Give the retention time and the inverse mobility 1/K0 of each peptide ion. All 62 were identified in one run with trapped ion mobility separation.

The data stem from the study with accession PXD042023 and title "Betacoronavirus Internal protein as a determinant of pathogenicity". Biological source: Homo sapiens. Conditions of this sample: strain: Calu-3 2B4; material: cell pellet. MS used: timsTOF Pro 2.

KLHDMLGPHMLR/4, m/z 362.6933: 22.0 min, 1/K0 0.738
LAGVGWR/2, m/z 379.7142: 24.1 min, 1/K0 0.713
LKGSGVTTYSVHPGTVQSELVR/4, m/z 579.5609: 28.4 min, 1/K0 0.840
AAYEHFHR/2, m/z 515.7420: 8.6 min, 1/K0 0.841
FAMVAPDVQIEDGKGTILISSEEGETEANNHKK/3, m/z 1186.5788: 39.6 min, 1/K0 1.307
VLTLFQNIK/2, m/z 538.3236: 40.6 min, 1/K0 0.860
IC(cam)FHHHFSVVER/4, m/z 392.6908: 19.6 min, 1/K0 0.732
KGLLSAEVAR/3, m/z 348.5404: 19.2 min, 1/K0 0.722
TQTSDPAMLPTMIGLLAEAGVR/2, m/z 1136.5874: 56.0 min, 1/K0 1.285
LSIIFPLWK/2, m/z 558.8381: 52.2 min, 1/K0 0.873
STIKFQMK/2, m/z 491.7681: 17.9 min, 1/K0 0.841
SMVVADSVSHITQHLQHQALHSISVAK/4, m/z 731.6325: 39.2 min, 1/K0 0.967
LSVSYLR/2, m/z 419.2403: 27.1 min, 1/K0 0.782
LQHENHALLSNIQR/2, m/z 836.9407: 18.2 min, 1/K0 1.071
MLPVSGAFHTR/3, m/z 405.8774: 26.0 min, 1/K0 0.770
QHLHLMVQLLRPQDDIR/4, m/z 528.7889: 35.6 min, 1/K0 0.885
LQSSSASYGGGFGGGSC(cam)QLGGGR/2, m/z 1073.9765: 27.8 min, 1/K0 1.161
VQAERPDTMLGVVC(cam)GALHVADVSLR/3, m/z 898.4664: 49.0 min, 1/K0 1.152
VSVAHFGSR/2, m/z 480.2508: 14.5 min, 1/K0 0.829
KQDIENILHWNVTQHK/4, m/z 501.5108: 32.9 min, 1/K0 0.774
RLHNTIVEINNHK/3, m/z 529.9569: 12.1 min, 1/K0 0.811
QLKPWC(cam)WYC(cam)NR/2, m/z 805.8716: 34.1 min, 1/K0 1.044
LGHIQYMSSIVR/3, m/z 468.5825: 30.6 min, 1/K0 0.792
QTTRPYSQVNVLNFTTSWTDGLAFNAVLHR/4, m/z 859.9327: 51.6 min, 1/K0 0.999
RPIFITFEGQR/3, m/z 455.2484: 32.5 min, 1/K0 0.781
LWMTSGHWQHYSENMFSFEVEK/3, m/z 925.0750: 43.6 min, 1/K0 1.032
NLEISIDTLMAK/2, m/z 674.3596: 45.7 min, 1/K0 0.982
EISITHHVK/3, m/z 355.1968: 10.4 min, 1/K0 0.686
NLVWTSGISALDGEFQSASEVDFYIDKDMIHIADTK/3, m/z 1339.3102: 55.2 min, 1/K0 1.322
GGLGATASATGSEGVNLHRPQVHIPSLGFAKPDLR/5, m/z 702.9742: 38.2 min, 1/K0 1.024
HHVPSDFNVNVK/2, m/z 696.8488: 18.8 min, 1/K0 0.976
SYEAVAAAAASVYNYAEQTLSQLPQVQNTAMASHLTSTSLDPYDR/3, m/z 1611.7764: 57.6 min, 1/K0 1.347
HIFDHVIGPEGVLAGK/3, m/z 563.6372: 38.0 min, 1/K0 0.854
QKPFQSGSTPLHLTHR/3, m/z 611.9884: 17.5 min, 1/K0 0.913
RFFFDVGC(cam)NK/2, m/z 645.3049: 33.6 min, 1/K0 0.941
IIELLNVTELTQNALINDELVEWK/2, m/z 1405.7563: 57.7 min, 1/K0 1.397
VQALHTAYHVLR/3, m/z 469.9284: 20.3 min, 1/K0 0.795
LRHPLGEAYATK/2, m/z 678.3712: 12.9 min, 1/K0 0.969
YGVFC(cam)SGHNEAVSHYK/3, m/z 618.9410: 19.2 min, 1/K0 0.868
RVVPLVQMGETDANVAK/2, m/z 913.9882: 32.0 min, 1/K0 1.176
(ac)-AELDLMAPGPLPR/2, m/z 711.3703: 50.8 min, 1/K0 0.989
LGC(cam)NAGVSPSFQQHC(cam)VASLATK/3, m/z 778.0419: 30.8 min, 1/K0 0.944
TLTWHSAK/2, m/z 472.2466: 12.2 min, 1/K0 0.819
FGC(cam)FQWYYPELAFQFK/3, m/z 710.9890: 54.2 min, 1/K0 0.945
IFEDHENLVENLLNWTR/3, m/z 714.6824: 51.8 min, 1/K0 0.877
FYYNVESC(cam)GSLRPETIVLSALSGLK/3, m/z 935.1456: 52.5 min, 1/K0 1.038
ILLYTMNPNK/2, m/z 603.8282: 34.0 min, 1/K0 0.926
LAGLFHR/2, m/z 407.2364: 20.0 min, 1/K0 0.782
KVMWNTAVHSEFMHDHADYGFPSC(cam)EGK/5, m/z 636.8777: 33.9 min, 1/K0 0.889
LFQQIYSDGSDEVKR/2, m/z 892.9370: 29.7 min, 1/K0 1.154
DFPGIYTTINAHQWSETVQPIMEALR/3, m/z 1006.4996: 53.8 min, 1/K0 1.114
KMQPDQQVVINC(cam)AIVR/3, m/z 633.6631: 30.9 min, 1/K0 0.830
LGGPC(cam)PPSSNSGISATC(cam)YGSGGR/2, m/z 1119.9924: 27.4 min, 1/K0 1.169
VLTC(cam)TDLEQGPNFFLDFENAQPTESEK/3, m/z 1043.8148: 51.3 min, 1/K0 1.075
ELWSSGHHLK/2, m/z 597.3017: 14.6 min, 1/K0 0.901
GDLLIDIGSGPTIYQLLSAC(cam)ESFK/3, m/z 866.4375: 56.6 min, 1/K0 0.989
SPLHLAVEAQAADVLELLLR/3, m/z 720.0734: 56.2 min, 1/K0 0.901
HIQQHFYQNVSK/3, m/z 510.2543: 13.3 min, 1/K0 0.832
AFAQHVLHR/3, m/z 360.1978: 12.4 min, 1/K0 0.693
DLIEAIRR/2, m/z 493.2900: 27.6 min, 1/K0 0.849
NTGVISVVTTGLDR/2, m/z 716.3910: 39.4 min, 1/K0 0.998
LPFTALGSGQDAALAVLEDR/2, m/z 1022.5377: 50.5 min, 1/K0 1.199